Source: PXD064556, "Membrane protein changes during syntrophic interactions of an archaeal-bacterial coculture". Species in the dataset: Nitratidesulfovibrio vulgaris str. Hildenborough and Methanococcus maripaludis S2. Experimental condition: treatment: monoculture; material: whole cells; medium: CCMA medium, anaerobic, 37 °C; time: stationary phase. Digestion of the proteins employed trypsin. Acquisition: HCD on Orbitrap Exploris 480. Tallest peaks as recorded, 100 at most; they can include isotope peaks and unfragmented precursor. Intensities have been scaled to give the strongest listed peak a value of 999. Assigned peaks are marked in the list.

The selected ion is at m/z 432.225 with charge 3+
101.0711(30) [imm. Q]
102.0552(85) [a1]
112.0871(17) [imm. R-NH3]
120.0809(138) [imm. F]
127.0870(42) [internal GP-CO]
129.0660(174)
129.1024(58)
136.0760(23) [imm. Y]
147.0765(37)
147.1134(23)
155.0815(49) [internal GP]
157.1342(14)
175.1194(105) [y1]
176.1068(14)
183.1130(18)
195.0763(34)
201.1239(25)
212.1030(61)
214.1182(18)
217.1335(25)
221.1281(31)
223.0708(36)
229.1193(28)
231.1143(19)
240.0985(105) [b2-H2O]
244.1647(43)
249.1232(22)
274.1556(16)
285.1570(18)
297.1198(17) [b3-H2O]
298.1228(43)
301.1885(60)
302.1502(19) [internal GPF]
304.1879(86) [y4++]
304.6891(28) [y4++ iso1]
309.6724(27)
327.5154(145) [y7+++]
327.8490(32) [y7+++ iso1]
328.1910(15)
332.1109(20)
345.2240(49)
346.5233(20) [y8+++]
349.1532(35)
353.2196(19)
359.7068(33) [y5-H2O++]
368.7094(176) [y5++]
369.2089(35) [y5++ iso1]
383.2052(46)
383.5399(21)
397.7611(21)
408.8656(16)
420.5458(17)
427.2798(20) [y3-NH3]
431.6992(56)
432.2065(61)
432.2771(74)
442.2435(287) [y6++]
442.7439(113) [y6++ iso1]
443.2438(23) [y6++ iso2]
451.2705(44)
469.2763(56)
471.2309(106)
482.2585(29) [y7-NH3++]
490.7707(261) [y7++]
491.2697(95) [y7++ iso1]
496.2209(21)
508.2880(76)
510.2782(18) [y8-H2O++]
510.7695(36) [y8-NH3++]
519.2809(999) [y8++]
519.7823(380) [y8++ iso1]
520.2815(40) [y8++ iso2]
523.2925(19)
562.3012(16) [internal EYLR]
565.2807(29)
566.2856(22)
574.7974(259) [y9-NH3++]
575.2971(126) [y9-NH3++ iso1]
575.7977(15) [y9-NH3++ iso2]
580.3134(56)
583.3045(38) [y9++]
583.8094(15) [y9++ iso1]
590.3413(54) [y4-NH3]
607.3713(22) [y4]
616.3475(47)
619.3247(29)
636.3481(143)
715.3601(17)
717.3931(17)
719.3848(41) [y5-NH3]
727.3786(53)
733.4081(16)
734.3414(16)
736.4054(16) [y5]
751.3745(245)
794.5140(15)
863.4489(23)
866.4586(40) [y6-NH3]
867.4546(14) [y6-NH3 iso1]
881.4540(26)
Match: EQGPFEYLRR (very high)
Calculated monoisotopic mass: 1293.6466 Da | Intensity explained: 64% | Backbone bonds with an ion: 7 of 9 | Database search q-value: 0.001 | Taxon: Methanococcus maripaludis | Measured neutral mass: 1293.653 Da | Order not fixed by the main ion series: Y7-R9